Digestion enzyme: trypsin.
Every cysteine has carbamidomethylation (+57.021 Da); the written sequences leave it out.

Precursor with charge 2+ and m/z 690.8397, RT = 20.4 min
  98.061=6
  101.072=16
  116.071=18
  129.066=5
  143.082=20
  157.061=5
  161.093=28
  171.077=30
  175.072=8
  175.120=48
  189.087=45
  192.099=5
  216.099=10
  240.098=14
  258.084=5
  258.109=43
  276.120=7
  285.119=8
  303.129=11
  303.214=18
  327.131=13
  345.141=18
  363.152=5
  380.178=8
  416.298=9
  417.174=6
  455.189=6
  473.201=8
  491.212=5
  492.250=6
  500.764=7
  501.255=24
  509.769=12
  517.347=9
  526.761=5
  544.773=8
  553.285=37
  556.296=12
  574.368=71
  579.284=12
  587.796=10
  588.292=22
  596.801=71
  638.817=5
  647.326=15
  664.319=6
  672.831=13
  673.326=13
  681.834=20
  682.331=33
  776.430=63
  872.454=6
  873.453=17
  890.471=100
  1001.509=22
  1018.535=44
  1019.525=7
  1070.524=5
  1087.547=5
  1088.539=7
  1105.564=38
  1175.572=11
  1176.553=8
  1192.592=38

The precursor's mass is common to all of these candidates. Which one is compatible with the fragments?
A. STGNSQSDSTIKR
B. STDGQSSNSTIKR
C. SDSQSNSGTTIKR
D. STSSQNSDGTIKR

STSSQNSDGTIKR, option D. Count the b and y ions that match: 8 for A, 8 for B, 5 for C and 18 for D.

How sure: 0.99
Marked peaks: y8 at 890.471, y11^2 at 596.801, y5 at 574.368, y7 at 776.430, y1 at 175.120, b2 at 189.087, y9 at 1018.535, b3-H2O at 258.109, y10 at 1105.564, y11 at 1192.592, y10^2 at 553.285, parent-NH3^2 at 682.331, b2-H2O at 171.077, a2 at 161.093, y9-NH3^2 at 501.255, y9-NH3 at 1001.509, y11-NH3^2 at 588.292, parent-H2O^2 at 681.834, y2 at 303.214, b4-H2O at 345.141, y8-NH3 at 873.453, Q immonium at 101.072, y12^2 at 647.326, y9^2 at 509.769, y11-NH3 at 1175.572, SSQ internal at 303.129, SQ internal at 216.099, y11-H2O^2 at 587.796, y4 at 517.347, y3 at 416.298, SSQ-H2O internal at 285.119, b5-H2O at 473.201, y10-NH3^2 at 544.773, SS internal at 175.072, y9-H2O^2 at 500.764, y10-NH3 at 1088.539, b3 at 276.120, SSQN internal at 417.174, y8-H2O at 872.454, y10-H2O at 1087.547, SS-H2O internal at 157.061, b4 at 363.152, b5 at 491.212, y12-NH3^2 at 638.817